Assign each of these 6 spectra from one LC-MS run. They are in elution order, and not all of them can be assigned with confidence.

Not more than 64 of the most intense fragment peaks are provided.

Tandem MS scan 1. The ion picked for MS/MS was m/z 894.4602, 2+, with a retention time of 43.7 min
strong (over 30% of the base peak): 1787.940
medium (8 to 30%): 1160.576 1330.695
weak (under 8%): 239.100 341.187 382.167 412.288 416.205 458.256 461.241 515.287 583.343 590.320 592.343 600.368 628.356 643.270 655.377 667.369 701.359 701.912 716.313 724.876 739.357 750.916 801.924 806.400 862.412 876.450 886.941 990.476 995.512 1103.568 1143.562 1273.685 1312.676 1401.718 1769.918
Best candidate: VSTVAGIGIQGTDKEGGAK [90%]
Ions assigned: 458.256 b5+, 461.241 y5+, 515.287 b6+, 600.368 a7+, 628.356 b7+, 667.369 b8-H2O+, 701.359 y15++, 750.916 y16++, 862.412 y9+, 990.476 y10+, 1103.568 y11+, 1143.562 y12-NH3+, 1160.576 y12+, 1273.685 y13+, 1312.676 y14-H2O+, 1330.695 y14+, 1401.718 y15+, 1787.940 prec+

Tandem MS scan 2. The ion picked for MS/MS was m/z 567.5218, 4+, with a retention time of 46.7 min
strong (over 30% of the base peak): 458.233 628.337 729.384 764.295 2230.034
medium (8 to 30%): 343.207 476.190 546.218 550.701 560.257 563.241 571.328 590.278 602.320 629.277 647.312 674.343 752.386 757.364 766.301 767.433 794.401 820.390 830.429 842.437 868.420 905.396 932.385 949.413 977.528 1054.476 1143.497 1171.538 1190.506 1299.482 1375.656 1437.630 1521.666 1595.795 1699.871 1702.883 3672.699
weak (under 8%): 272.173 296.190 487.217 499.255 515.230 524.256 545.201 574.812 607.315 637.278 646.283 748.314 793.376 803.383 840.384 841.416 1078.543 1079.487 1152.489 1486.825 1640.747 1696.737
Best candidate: RGDM[Oxidation]SSNPAKETFTTGLDAPR [99%]
Ions assigned: 272.173 y2+, 343.207 y3+, 458.233 y4+, 476.190 b4+, 628.337 y6+, 637.278 b12-NH3++, 674.343 int PAKETF, 729.384 y7+, 752.386 y14++, 764.295 b7+, 830.429 y8+, 932.385 b9+, 1078.543 y10+, 1437.630 b13+, 1521.666 b14-NH3+, 1696.737 b16+

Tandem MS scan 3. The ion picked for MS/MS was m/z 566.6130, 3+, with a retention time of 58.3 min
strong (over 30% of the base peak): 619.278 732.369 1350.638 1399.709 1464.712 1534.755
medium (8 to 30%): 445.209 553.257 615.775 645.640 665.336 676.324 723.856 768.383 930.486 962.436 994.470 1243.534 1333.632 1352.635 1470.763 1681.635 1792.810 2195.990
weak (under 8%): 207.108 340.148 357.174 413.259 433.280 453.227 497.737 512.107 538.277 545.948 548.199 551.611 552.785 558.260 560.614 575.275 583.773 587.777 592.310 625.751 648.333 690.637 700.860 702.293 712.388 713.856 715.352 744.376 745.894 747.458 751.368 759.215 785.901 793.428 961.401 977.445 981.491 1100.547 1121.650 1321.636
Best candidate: YAILNEPFKGEM[Oxidation]NR [90%]
Ions assigned: 207.108 a2+, 357.174 int LNE, 497.737 y8++, 553.257 y9-H2O++, 558.260 y5-CH4SO+, 560.614 prec-H2O+++, 619.278 y10++, 723.856 y12-NH3++, 732.369 y12++, 977.445 y8-NH3+, 994.470 y8+, 1350.638 y11+, 1470.763 y13-CH4SO+, 1534.755 y13+

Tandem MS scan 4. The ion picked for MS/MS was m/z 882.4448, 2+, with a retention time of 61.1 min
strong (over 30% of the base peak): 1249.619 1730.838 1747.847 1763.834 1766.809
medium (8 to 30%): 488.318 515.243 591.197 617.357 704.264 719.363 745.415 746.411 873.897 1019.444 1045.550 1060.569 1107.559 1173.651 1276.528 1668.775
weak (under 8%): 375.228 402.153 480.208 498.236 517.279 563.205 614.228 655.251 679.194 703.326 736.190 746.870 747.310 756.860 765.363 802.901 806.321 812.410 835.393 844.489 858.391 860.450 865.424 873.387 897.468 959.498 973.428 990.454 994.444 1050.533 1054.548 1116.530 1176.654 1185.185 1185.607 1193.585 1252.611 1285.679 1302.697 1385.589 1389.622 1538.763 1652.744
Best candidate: GSQELGM[Oxidation]SNVQELSLR [90%]
Ions assigned: 375.228 y3+, 402.153 b4+, 488.318 y4+, 515.243 b5+, 617.357 y5+, 745.415 y6+, 806.321 b8+, 844.489 y7+, 873.897 prec-NH3++, 1019.444 b10+, 1045.550 y9+, 1185.607 y11-CH4SO+, 1249.619 y11+, 1276.528 b12+, 1389.622 b13+
Likely interfering peptide: AM[Oxidation]DQEITVNPQFVQK (2+, m/z 882.43): 746.411 y6+, 1060.569 y9+, 1173.651 y10+, 1302.697 y11+

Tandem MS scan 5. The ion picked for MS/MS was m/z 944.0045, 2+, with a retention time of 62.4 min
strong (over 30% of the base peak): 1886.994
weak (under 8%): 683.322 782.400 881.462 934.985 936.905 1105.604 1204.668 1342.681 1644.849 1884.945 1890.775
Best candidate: GGKPDEVVVDGTVSSTVLK [60%]
Ions assigned: 683.322 b7+, 782.400 b8+, 881.462 b9+, 934.985 prec-H2O++, 1105.604 y11+, 1204.668 y12+, 1644.849 y16+, 1886.994 prec+

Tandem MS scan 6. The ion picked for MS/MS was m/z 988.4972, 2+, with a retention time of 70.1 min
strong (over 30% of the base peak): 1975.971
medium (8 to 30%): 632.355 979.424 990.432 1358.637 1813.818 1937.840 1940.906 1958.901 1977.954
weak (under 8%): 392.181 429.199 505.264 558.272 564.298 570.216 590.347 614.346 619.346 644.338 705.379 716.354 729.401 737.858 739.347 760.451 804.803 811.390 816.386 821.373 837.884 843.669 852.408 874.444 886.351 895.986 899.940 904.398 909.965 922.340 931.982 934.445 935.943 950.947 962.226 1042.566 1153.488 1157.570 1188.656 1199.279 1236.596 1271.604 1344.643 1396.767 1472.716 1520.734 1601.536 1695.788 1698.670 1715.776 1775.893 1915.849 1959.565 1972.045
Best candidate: IYDILSDNGPQQPSTTVK [90%]
Ions assigned: 392.181 b3+, 505.264 b4+, 614.346 y6-H2O+, 632.355 y6+, 705.379 b6+, 934.445 b8+, 1042.566 y10+, 1271.604 y12+, 1344.643 b12+, 1358.637 y13+

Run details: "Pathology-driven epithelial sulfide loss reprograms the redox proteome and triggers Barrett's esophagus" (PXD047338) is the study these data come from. This sample is of Homo sapiens origin. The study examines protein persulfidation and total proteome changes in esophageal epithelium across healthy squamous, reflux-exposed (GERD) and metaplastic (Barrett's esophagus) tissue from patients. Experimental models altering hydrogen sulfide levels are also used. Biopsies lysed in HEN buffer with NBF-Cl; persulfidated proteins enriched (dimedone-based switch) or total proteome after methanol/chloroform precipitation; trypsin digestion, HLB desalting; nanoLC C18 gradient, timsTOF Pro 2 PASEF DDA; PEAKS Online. Recorded for this sample: material: esophageal biopsy. Peptides were generated by digestion with trypsin. Mass spectrometer used: timsTOF Pro 2.